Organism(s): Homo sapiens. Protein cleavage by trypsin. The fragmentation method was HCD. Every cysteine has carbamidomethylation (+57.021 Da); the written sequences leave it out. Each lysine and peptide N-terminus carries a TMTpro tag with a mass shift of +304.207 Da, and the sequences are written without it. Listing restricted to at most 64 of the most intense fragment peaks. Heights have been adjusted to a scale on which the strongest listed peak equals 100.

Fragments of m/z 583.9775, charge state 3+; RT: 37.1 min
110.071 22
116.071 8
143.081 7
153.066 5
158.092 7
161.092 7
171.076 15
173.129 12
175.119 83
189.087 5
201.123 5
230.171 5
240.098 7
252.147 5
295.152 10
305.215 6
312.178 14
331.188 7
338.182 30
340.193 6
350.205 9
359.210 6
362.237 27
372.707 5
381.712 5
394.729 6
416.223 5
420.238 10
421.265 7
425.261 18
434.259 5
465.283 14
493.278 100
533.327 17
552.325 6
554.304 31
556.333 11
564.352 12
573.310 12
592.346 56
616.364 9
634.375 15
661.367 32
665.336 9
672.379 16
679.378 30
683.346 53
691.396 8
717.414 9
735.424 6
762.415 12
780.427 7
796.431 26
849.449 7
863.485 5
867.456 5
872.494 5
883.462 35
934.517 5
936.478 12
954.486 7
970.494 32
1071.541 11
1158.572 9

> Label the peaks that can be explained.
175.119 y1, 312.178 y2, 425.261 y3, 554.304 y4, 683.346 y5, 796.431 y6, 883.462 y7, 970.494 y8, 1071.541 y9, 1158.572 y10, 362.237 b1, 493.278 b2, 592.346 b3, 679.378 b4, 780.427 b5, 867.456 b6, 954.486 b7, 158.092 y1-NH3, 295.152 y2-NH3, 665.336 y5-H2O, 661.367 b4-H2O, 762.415 b5-H2O, 849.449 b6-H2O, 936.478 b7-H2O, 465.283 a2, 564.352 a3, 161.092 internal-ST-CO, 171.076 internal-ST-H2O, 173.129 internal-SL-CO, 189.087 internal-ST, 201.123 internal-SL, 110.071 imm(H), 305.215 whole tag

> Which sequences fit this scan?
  GMVSTSSLEELHR: high, 99%

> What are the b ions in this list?
b1, b2, b3, b4, b5, b6 and b7.

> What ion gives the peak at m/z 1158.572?
Ion: y10. m/z: 1158.572. Corresponds to the last 10 residues (STSSLEELHR), charge 1+.